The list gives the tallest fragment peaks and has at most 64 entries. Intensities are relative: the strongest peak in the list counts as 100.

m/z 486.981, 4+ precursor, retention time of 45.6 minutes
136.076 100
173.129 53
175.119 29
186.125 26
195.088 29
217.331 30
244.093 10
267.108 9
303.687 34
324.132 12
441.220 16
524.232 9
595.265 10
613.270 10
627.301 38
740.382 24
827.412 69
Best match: GHM(+15.99)VTAYENVSLWHER
Confidence in the match: highly likely, 90%
Mods: oxidation on M3
Share of listed intensity explained: 70%
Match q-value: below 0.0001
From protein: Adenylosuccinate lyase (purB, P72478)
Protein positions: 286-301
Taxon: Streptococcus mutans
Measured neutral mass: 1943.895 Da
Order not shown by the fragments: G1-H2, M3-A6, Y7-V10, H14-E15
Matched peaks:
imm Y: 136.076
y_6+: 827.412
y_4+: 627.301
y_1+: 175.119
b_2+: 195.088
y_5+: 740.382
y_3+: 441.220
b_6-H2O+: 595.265
EN internal: 244.093
b_6+: 613.270
HE internal: 267.108
b_5-H2O+: 524.232

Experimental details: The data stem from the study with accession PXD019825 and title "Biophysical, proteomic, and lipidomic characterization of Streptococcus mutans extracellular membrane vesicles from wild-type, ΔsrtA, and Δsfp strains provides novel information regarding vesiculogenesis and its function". The sample is from Streptococcus mutans serotype C. Conditions of this sample: material: cytoplasmic membrane; medium: Terleckyj defined medium; genotype: wild type. Digestion enzyme: trypsin. The mass spectrometer used for acquisition was Q Exactive HF.